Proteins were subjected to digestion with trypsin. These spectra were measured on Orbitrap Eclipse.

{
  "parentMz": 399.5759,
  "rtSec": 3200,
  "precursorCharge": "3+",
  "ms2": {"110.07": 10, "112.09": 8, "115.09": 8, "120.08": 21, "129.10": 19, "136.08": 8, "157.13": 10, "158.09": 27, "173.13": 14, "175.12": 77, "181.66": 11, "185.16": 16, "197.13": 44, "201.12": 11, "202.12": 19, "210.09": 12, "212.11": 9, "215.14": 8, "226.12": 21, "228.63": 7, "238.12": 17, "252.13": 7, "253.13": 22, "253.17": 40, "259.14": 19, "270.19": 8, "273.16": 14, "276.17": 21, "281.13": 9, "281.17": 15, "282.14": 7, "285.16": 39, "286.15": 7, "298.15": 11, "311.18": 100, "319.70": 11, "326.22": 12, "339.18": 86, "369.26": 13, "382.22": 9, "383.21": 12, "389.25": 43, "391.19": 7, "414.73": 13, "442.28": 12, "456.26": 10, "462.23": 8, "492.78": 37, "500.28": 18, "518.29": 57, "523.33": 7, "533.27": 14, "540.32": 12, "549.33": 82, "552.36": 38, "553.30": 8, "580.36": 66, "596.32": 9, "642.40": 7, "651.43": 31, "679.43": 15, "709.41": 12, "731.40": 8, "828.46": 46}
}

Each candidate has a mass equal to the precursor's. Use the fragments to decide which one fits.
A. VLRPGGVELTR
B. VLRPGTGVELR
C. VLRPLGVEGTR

Option: A; peptide: VLRPGGVELTR. Compare the matched b and y ions: 13 for A, 8 for B and 9 for C.

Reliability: 99%
Annotation:
112.09 → Imm-R-NH3
158.09 → y1-NH3
175.12 → y1
185.16 → a2
197.13 → int LT-H2O
215.14 → int LT
253.17 → b5-H2O++
259.14 → y2-NH3
270.19 → int LR
276.17 → y2
369.26 → b3
389.25 → y3
414.73 → y8++
492.78 → y9++
500.28 → y4-H2O
518.29 → y4
523.33 → b5
540.32 → y10-H2O++
549.33 → y10++
552.36 → a6
553.30 → int PGGVEL
580.36 → b6
651.43 → a7
679.43 → b7
731.40 → y7
828.46 → y8
Likely interfering peptide: ALRDPLAATDR (3+, m/z 400.22): y3 391.19, b4 456.26, y4 462.23, y5 533.27